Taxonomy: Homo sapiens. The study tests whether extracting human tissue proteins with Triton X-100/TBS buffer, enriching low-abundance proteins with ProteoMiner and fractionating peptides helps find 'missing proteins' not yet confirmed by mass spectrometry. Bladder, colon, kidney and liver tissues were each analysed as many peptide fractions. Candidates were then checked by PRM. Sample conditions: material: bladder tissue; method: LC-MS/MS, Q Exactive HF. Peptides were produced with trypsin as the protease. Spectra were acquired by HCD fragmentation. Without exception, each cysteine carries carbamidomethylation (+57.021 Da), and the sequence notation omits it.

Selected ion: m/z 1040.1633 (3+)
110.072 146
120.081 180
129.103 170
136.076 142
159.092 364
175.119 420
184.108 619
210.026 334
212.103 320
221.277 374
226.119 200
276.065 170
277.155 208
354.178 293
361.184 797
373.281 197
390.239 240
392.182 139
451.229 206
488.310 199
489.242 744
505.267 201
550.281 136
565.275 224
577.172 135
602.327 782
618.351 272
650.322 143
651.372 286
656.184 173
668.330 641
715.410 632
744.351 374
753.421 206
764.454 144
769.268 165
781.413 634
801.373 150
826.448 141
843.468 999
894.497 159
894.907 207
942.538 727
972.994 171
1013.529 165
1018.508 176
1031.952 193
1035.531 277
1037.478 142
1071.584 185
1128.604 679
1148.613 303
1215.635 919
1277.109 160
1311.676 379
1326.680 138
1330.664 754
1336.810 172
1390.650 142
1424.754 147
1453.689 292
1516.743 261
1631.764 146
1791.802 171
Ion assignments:
y(1) 175.119
y(3) 361.184
y(4) 489.242
y(5) 602.327
y(6) 715.410
y(7) 843.468
y(8) 942.538
y(9) 1071.584
y(10) 1128.604
y(11) 1215.635
y(12) 1330.664
y(13) 1516.743
y(14) 1631.764
y(15) 1791.802
y(22)(2+) 1277.109
y(25)(2+) 1453.689
b(2) 212.103
b(5) 565.275
b(12) 1326.680
b(14)(2+) 801.373
y(7)-NH3 826.448
a(2) 184.108
internal PQ 226.119
internal CD 276.065
internal PQQ 354.178
internal PPQQ 451.229
internal CDWD 577.172
imm(H) 110.072
imm(W) 159.092
Candidate: NPPQQPLHVDSICDWDSGEVQLLQGER isolated at M+1 (90%)
Formula: C133H205N39O46S
Calculated monoisotopic mass: 3116.4622 Da
Share of listed intensity explained: 59%
From protein: Envoplakin (EVPL, Q92817)
Protein's organism: Homo sapiens
Order taken from the database: N1-P2, P3-Q5, P6-I12, G25-E26